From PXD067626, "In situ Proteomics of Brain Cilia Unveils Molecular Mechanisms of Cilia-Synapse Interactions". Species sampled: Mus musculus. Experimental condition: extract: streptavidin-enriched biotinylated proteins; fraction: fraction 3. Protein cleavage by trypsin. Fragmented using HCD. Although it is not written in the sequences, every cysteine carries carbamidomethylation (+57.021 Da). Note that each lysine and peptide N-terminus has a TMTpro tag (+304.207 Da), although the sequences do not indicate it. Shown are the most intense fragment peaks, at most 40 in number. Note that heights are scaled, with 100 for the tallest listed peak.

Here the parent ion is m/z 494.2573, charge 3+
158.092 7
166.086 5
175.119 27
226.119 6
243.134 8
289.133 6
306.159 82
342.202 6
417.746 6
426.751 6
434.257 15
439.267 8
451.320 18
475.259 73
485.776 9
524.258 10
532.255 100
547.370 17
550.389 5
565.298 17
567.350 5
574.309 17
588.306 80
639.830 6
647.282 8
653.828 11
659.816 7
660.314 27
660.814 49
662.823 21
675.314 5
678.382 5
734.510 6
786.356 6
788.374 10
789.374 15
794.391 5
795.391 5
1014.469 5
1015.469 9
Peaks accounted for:
- y1-NH3, 158.09
- y1, 175.12
- y2-NH3, 289.13
- y2, 306.16
- b4(2+), 417.75
- b1, 434.26
- b5(2+), 475.26
- y8(2+), 524.26
- y4, 532.26
- b2, 565.30
- b7(2+), 588.31
- y5, 647.28
- b8(2+), 653.83
- b3, 678.38
- y6-NH3, 786.36
Proposed sequence: EMLRDPEMR
Certainty: almost certain
Elemental formula: C55[13C]7H106N16[15N]2O19S2; Calculated monoisotopic mass: 1479.7499 Da; Bonds covered: 7 of 8; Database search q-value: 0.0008; Source protein: Serine/threonine-protein kinase MRCK alpha (Cdc42bpa, Q3UU96); Location: 1546-1554; Precursor neutral mass: 1479.750 Da; Stretches of unproven order: P6-E7